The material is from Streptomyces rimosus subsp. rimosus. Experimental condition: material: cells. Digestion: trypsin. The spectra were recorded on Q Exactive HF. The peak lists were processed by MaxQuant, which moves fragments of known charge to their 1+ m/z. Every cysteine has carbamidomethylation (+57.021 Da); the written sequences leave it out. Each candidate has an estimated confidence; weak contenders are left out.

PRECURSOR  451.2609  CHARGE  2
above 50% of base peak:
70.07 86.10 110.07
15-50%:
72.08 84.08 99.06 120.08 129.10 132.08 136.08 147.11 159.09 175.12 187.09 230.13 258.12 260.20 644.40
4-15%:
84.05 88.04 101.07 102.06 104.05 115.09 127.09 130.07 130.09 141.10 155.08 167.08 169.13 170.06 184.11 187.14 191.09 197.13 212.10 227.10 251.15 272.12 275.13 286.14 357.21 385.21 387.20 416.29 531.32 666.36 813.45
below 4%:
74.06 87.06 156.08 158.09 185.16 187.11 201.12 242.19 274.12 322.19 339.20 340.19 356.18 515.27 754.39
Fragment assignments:
147.11  y1 +K
260.20  y2 +L
416.29  y4 +GV
531.32  y5 +D
644.40  y6 +L
258.12  b2 +AW
129.10  y1-H2O
130.09  y1-NH3
242.19  y2-H2O
813.45  y7-NH3
230.13  a2
272.12  internal DGV
286.14  internal LDG
385.21  internal LDGV
72.08  imm V
84.08  imm K-NH3
86.10  imm L/I
88.04  imm D
159.09  imm W
Suggested sequence: AWLDGVLK
ID confidence: 0.99
Alternative assignments: none
Mass error: +0.4 ppm; Bonds covered: 5 of 7; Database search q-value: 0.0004; Source protein: Glucanase (cenA1, A0ABY3Z663); Observed mass: 900.507 Da; Order taken from the database: A1-W2, G5-V6